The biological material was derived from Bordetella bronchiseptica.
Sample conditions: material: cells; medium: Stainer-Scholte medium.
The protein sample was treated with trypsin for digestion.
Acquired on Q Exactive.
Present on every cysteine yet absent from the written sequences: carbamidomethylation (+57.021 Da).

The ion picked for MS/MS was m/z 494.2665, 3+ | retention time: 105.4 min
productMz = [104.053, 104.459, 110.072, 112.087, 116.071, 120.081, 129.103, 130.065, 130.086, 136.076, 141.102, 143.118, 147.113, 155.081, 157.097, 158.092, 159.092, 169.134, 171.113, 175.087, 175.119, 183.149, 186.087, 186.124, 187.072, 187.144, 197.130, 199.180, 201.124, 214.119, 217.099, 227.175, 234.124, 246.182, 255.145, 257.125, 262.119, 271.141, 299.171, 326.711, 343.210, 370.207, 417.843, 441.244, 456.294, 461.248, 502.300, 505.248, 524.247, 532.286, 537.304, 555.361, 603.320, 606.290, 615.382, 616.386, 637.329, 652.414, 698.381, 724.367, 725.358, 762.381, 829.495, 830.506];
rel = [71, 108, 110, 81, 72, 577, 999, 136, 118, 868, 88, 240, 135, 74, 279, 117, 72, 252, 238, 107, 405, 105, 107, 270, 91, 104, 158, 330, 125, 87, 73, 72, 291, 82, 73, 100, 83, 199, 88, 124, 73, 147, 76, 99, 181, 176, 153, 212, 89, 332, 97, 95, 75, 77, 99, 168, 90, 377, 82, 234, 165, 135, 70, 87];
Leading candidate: TPPVAALNNAASQAR
P(correct): 0.90
Modifications: none; Molecular formula: C62H105N21O21; Theoretical neutral mass: 1479.7794 Da; Intensity explained: 14%; Bond coverage: 5 of 14; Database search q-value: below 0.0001; Source protein: sn-glycerol-3-phosphate-binding periplasmic protein UgpB (L490_3039, A0ABR4REG5); Species: Bordetella bronchiseptica; Order not shown by the fragments: T1-A6, L7-N9, S12-A14
Fragment ions:
112.087: immonium R-NH3
158.092: y1-NH3+
171.113: a2+
175.119: y1+
461.248: y4+
532.286: y5+
537.304: b6+
603.320: y6+
Likely also present: GVNVLANAVK [z=2] - y1+ 147.113, b2+ 157.097, y2+ 246.182, b3+ 271.141, b4+ 370.207, y5+ 502.300, y6+ 615.382